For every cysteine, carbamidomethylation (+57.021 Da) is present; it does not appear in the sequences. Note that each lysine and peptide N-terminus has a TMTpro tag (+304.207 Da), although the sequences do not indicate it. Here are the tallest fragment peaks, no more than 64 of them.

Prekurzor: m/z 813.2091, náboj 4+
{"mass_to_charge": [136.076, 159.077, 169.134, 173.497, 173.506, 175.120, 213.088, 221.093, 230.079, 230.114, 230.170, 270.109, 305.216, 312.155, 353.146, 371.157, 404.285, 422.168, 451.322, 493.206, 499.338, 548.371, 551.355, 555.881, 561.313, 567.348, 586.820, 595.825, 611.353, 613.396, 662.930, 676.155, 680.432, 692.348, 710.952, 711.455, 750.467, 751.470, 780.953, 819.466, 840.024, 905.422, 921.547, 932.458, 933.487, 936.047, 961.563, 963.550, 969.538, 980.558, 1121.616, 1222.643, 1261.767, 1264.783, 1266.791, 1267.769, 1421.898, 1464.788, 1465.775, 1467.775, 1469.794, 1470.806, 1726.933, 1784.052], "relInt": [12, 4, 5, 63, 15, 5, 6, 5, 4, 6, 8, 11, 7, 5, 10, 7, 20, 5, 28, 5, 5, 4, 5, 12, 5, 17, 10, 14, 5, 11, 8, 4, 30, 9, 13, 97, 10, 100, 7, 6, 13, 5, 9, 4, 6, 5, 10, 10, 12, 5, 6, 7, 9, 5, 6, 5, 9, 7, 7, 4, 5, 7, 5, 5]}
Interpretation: VYLAPDGTSAEYGSIPVDINKK 0.99
Mods: only the fixed ones; Calculated mass: 3248.8114 Da; Precursor mass error: -1.3 ppm; Matched intensity: 55%; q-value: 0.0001; Stretches of unproven order: P5-D6, G7-T8, S9-Y12, G13-I15, N20-K21
Annotated peaks: 751.470: b4+, 711.455: y7++, 680.432: b3+, 451.322: y1+, 404.285: b1+, 567.348: b2+, 840.024: y10++, 555.881: y4++, 136.076: Imm-Y, 613.396: y5++, 270.109: internal-PDG, 963.550: b6+, 1421.898: y7+, 662.930: y6++, 305.216: whole tag, 371.157: internal-PDGT, 213.088: internal-PD, 1121.616: b8+, 499.338: y3++, 312.155: internal-PVD, 221.093: internal-YG, 159.077: internal-GT

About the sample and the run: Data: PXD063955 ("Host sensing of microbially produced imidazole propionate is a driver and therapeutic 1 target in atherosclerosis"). Sample source (organism): Mus musculus. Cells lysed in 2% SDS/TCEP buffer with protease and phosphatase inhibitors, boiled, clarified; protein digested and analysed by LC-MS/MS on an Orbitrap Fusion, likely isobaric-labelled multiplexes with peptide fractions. The peptides come from proteins digested with trypsin. Peptides were fragmented with HCD and the spectra were recorded on Orbitrap Fusion.